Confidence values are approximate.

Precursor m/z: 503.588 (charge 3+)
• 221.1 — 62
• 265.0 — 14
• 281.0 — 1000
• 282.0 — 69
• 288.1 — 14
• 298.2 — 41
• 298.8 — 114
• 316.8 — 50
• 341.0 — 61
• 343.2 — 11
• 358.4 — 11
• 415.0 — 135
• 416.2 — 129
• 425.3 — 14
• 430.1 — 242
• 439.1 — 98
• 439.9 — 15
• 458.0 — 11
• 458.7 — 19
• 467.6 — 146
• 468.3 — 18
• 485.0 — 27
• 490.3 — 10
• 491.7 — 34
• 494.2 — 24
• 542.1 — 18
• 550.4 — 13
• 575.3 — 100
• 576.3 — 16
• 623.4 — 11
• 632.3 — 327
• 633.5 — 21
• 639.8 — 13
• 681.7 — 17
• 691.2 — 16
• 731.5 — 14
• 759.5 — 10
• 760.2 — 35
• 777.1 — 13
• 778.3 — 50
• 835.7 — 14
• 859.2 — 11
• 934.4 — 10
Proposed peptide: LMAM[+15.9949]IDSVGPMTVK
How sure: tentative
Competing matches: LM[+15.9949]AMIDSVGPMTVK (tentative)
From protein: Testis-expressed protein 101 (Tex101, Q9JMI7) | Position in protein: 194-207 | Protein's organism: Mus musculus | Precursor neutral mass: 1507.742 Da
Fragment annotation, assuming the first:
• 221.1 — 62 unassigned
• 265.0 — 14 unassigned
• 281.0 — 1000 unassigned
• 282.0 — 69 unassigned
• 288.1 — 14 unassigned
• 298.2 — 41 b3-H2O
• 298.8 — 114 unassigned
• 316.8 — 50 y6++
• 341.0 — 61 unassigned
• 343.2 — 11 unassigned
• 358.4 — 11 unassigned
• 415.0 — 135 unassigned
• 416.2 — 129 unassigned
• 425.3 — 14 unassigned
• 430.1 — 242 b8-H2O++
• 439.1 — 98 b8++
• 439.9 — 15 unassigned
• 458.0 — 11 unassigned
• 458.7 — 19 unassigned
• 467.6 — 146 y9++ or b9++
• 468.3 — 18 unassigned
• 485.0 — 27 unassigned
• 490.3 — 10 unassigned
• 491.7 — 34 unassigned
• 494.2 — 24 unassigned
• 542.1 — 18 unassigned
• 550.4 — 13 unassigned
• 575.3 — 100 y5
• 576.3 — 16 unassigned
• 623.4 — 11 unassigned
• 632.3 — 327 y6
• 633.5 — 21 unassigned
• 639.8 — 13 unassigned
• 681.7 — 17 unassigned
• 691.2 — 16 unassigned
• 731.5 — 14 unassigned
• 759.5 — 10 unassigned
• 760.2 — 35 b7-H2O
• 777.1 — 13 unassigned
• 778.3 — 50 b7
• 835.7 — 14 unassigned
• 859.2 — 11 unassigned
• 934.4 — 10 unassigned

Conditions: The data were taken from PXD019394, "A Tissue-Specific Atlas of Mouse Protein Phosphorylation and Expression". Species: Mus musculus. Conditions of this sample: run type: fraction series; material: testis; extract: phosphopeptides, SCX-IMAC enrichment; fraction: 6. Peptides were produced with trypsin as the protease. Instrument: LTQ Orbitrap, CID. Fragment m/z values are accurate only to about 0.5.